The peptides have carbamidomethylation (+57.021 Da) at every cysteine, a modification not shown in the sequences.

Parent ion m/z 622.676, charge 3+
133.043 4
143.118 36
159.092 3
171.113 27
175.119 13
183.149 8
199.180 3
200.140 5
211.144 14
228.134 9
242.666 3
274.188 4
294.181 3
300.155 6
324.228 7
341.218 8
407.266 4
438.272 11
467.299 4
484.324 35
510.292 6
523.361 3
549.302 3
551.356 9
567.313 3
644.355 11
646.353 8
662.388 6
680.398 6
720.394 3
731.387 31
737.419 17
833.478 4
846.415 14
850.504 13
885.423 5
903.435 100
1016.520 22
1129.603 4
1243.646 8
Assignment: AVEPLINLLGDSCPLVR - secure
Mods: only the fixed ones
Chemical formula: C82H140N22O25S
Explained intensity: 91%
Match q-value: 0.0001
From protein: Slr1098 protein (slr1098, P72742)
Organism: Synechocystis sp.
Order not shown by the fragments: A1-V2, P4-L5, P14-L15
Ion assignments: 175.119: y1; 274.188: y2; 484.324: y4; 242.666: y4²⁺; 644.355: y5; 731.387: y6; 846.415: y7; 903.435: y8; 1016.520: y9; 1129.603: y10; 1243.646: y11; 171.113: b2; 300.155: b3; 510.292: b5; 737.419: b7; 850.504: b8; 467.299: y4-NH3; 885.423: y8-H2O; 720.394: b7-NH3; 833.478: b8-NH3; 143.118: a2; 183.149: PL-CO internal; 200.140: IN-CO internal; 211.144: PL internal; 228.134: IN internal; 324.228: PLI internal; 341.218: LIN internal; 438.272: PLIN internal; 551.356: PLINL internal; 133.043: C(cam) immonium

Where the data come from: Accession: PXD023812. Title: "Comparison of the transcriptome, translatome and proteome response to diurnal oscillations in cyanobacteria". The analysed material came from Synechocystis sp. PCC 6803 substr. GT-I. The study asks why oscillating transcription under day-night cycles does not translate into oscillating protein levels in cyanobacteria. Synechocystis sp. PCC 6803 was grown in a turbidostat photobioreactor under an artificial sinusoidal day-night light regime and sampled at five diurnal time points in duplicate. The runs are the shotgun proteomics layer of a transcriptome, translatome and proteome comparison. The sample: strain: PCC 6803 substrain GT-I; material: cells; medium: BG-11; setting: turbidostat photobioreactor, artificial day-night light regime, 7% CO2. The protein sample was treated with trypsin for digestion. The instrument was Q Exactive HF, and the fragmentation method was HCD.